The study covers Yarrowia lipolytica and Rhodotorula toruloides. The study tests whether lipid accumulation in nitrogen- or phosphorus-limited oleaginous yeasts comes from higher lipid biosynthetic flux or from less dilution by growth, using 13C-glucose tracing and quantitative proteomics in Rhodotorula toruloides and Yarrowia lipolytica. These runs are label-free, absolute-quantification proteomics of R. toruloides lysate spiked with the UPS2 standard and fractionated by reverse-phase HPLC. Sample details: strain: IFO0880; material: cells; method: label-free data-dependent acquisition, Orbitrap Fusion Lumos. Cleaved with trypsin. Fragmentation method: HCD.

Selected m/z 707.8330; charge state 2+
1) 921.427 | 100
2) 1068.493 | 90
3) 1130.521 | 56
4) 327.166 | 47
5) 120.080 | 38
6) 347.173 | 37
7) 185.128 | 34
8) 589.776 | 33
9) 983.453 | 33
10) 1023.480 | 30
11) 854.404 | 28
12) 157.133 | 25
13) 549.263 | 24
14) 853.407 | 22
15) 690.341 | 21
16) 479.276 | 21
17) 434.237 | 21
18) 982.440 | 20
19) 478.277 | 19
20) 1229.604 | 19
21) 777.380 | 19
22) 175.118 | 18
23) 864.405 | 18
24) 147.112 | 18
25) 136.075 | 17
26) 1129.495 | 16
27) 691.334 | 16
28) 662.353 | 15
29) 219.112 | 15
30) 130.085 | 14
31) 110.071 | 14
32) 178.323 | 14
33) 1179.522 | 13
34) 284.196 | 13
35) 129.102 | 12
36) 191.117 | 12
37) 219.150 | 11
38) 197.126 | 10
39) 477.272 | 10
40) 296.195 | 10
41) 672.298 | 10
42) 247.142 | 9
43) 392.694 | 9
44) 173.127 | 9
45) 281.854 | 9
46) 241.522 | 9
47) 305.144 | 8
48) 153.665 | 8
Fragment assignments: 120.080 = Imm-F, 175.118 = y(1), 191.117 = a(2), 219.112 = b(2), 347.173 = b(3), 434.237 = y(4), 549.263 = y(5), 589.776 = y(11)-H2O^2, 662.353 = y(6), 777.380 = y(7), 864.405 = y(8), 921.427 = y(9), 1068.493 = y(10), 1179.522 = y(11)-NH3
Hits: {"FAQFGSDLDASTR": "near certain, 99%"}
Molecular formula: C61H91N17O22; Precursor error: -0.7 ppm; Explained intensity: 42%; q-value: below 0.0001; Peptide ends: one end was not made by the enzyme